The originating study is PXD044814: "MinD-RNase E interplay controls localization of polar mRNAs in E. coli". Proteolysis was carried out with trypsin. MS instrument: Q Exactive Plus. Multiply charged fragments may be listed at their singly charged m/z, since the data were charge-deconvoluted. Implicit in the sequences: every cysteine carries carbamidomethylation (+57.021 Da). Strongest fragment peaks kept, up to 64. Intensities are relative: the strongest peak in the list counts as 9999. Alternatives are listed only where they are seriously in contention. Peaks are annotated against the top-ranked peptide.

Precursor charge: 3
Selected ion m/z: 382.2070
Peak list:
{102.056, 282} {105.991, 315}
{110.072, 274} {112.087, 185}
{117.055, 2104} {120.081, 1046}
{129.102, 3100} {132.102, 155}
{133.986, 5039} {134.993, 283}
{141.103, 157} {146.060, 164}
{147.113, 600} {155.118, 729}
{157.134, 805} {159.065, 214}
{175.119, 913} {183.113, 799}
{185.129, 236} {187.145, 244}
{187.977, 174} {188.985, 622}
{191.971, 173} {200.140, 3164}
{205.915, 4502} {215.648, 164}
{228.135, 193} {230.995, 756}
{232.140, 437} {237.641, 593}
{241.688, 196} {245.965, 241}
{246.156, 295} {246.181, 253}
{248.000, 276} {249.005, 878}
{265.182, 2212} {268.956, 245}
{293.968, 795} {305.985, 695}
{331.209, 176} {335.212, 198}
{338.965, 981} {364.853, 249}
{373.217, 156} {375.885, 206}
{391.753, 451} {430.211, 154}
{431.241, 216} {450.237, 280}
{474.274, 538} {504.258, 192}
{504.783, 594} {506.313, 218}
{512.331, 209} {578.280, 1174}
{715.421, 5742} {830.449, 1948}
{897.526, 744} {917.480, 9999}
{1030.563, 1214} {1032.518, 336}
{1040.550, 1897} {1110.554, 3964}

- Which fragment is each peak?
  m/z 175.119: y(1)+ +R
m/z 215.648: y(3)++ +RV
m/z 265.182: y(4)++ +V
m/z 715.421: y(6)+ +GE
m/z 830.449: y(7)+ +D
m/z 917.480: y(8)+ +S
m/z 1030.563: y(9)+ +L
m/z 228.135: b(2)+ +NL
m/z 512.331: y(4)-NH3+
m/z 450.237: y(8)-H2O++
m/z 200.140: a(2)+
m/z 102.056: imm E
m/z 112.087: imm R-NH3

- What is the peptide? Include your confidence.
  NLSDGEVRVR (99%)

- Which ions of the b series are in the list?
  b2.

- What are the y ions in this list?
  y1, y3, y4, y6, y7, y8 and y9.

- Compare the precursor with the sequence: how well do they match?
  From the calculated m/z, 382.2072, an error of -0.4 ppm follows.

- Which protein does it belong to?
  Regulator of nucleoside diphosphate kinase (rnk, P0AFW6), residues 64 to 73.